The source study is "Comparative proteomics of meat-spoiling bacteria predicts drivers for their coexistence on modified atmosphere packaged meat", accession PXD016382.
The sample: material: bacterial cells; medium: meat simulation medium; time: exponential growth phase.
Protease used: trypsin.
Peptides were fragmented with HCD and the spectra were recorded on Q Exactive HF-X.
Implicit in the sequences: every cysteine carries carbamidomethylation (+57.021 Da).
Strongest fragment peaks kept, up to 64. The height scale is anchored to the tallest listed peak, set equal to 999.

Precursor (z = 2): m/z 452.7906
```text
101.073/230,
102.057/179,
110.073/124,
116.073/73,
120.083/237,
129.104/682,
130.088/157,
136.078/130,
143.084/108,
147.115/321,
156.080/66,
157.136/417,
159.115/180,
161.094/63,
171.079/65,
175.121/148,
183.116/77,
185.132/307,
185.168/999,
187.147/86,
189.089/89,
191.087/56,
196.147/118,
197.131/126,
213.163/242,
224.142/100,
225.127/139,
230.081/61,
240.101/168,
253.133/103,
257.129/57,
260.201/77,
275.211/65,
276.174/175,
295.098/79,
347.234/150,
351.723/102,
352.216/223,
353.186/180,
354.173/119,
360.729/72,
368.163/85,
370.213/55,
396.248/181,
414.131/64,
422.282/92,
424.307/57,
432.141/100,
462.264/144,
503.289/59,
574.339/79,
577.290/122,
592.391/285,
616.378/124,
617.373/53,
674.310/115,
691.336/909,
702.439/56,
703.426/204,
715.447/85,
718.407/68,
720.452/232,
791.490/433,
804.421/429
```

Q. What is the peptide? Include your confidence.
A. IAQGIFKK
Confidence: near certain

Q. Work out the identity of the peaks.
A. 147.115 y1; 275.211 y2; 422.282 y3; 592.391 y5; 720.452 y6; 360.729 y6^2; 791.490 y7; 396.248 y7^2; 185.132 b2; 370.213 b4; 129.104 y1-H2O; 130.088 y1-NH3; 703.426 y6-NH3; 352.216 y6-NH3^2; 353.186 b4-NH3; 157.136 a2; 257.129 internal AQG; 101.073 Imm-Q; 120.083 Imm-F
Probably co-isolated: VLNDDSLK (2+), giving 213.163 b2; 260.201 y2; 347.234 y3; 462.264 y4; 577.290 y5; 691.336 y6; 804.421 y7